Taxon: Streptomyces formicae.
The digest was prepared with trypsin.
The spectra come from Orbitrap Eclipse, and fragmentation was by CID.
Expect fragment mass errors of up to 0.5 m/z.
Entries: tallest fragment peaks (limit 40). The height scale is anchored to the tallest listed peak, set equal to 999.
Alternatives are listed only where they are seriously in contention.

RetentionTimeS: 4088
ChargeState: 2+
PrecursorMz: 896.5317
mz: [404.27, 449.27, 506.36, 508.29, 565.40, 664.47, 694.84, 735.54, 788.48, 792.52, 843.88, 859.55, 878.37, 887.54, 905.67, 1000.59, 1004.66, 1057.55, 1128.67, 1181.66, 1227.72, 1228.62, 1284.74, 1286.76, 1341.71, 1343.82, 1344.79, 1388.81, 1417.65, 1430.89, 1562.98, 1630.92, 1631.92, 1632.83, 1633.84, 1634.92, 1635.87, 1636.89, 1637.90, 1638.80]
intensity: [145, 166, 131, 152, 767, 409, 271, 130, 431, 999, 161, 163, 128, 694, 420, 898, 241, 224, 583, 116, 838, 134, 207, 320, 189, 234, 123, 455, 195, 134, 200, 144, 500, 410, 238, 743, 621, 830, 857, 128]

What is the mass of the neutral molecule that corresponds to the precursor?
It is 1791.049 Da, since (m/z − 1.00728) × 2 gives that value.

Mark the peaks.
449.27 is b2 | 506.36 is b3 | 508.29 is y2 | 565.40 is y3 | 664.47 is y4 | 735.54 is y5 | 788.48 is b7 | 792.52 is y6 | 859.55 is a8 | 905.67 is y7 | 1000.59 is b9 | 1004.66 is y8 | 1057.55 is b10 | 1128.67 is b11 | 1227.72 is b12 | 1228.62 is b12 iso1 | 1284.74 is b13 | 1286.76 is y12 | 1341.71 is b14 | 1343.82 is y13 | 1344.79 is y13 iso1 | 1430.89 is y14

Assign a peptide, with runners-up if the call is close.
(+304.21)-GSGPGGAVLGAVGGK(+304.21) - very strong

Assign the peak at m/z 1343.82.
The peak at m/z 1343.82 is y13: the last 13 residues (GPGGAVLGAVGGK), charge 1+.

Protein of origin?
Putative hydrolase (KY5_4448, A0A291QD76), residues 100 to 114.

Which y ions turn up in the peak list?
y2, y3, y4, y5, y6, y7, y8, y12, y13 and y14.

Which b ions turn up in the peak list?
b2, b3, b7, b9, b10, b11, b12, b13 and b14.